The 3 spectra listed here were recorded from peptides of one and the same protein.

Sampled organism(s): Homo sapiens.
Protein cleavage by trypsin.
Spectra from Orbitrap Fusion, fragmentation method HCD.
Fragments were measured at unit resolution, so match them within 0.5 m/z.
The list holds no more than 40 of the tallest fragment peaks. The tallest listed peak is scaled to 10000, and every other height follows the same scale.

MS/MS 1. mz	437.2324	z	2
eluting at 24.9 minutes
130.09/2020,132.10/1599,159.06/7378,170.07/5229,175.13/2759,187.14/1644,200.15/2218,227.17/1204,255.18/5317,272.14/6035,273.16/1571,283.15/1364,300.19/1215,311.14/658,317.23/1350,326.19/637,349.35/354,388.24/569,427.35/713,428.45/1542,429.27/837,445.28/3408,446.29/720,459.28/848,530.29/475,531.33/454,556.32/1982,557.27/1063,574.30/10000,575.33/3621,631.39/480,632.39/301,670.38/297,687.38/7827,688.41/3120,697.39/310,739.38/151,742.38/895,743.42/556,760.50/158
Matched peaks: y1+ = 175.13, a2+ = 272.14, b2-NH3+ = 283.15, b2+ = 300.19, y3+ = 317.23, y4-H2O+ = 427.35, precursor-H2O++ = 428.45, b3+ = 429.27, y4+ = 445.28, y4+ isotope = 446.29, y5-H2O+ = 556.32, y5+ = 574.30, y5+ isotope = 575.33, y6-NH3+ = 670.38, y6+ = 687.38, y6+ isotope = 688.41
Call: WLEQAAR
Reliability: 99%
Also possible: none

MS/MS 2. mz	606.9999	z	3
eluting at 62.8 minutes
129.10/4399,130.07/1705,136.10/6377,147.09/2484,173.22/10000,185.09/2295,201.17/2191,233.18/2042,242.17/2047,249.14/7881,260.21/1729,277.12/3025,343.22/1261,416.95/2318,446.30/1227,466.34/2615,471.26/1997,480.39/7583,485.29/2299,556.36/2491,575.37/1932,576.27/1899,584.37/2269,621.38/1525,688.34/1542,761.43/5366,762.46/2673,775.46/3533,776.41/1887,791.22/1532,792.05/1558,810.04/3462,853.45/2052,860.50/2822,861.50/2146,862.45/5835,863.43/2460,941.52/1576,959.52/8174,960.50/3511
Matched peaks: y1-H2O+ = 129.10, Y immonium = 136.10, y1+ = 147.09, y2-H2O+ = 242.17, a2+ = 249.14, y2+ = 260.21, b2+ = 277.12, y4+ = 446.30, y9++ = 480.39, y5+ = 575.37, y6+ = 688.34, b6+ = 761.43, b6+ isotope = 762.46, y7+ = 775.46, y7+ isotope = 776.41, b7+ = 860.50, y8+ = 862.45, y8+ isotope = 863.43, y9-H2O+ = 941.52, y9+ = 959.52, y9+ isotope = 960.50
Call: YILKQDVPSSLEDALK
Reliability: 99%
Also possible: none

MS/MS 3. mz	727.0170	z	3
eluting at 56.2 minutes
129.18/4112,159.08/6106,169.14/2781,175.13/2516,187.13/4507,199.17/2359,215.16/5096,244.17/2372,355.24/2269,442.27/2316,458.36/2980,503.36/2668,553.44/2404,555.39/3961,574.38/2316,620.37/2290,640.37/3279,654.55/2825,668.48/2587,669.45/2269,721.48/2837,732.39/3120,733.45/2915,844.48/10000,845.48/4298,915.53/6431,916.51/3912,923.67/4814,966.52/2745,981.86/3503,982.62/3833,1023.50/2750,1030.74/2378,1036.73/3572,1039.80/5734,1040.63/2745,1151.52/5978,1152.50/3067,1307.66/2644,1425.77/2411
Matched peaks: y1+ = 175.13, y8++ = 458.36, b9-H2O++ = 503.36, y4+ = 553.44, b5+ = 620.37, y5+ = 640.37, b12++ = 668.48, y7+ = 844.48, y7+ isotope = 845.48, y8+ = 915.53, y8+ isotope = 916.51, b8+ = 966.52, b9+ = 1023.50, b10+ = 1151.52, b10+ isotope = 1152.50, a12+ = 1307.66
Call: [-17.0265]-QLEEHMNTGQLAGFSHQIR
Reliability: 99%
Also possible: none

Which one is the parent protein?
Kinetochore-associated protein 1 (KNTC1, P50748).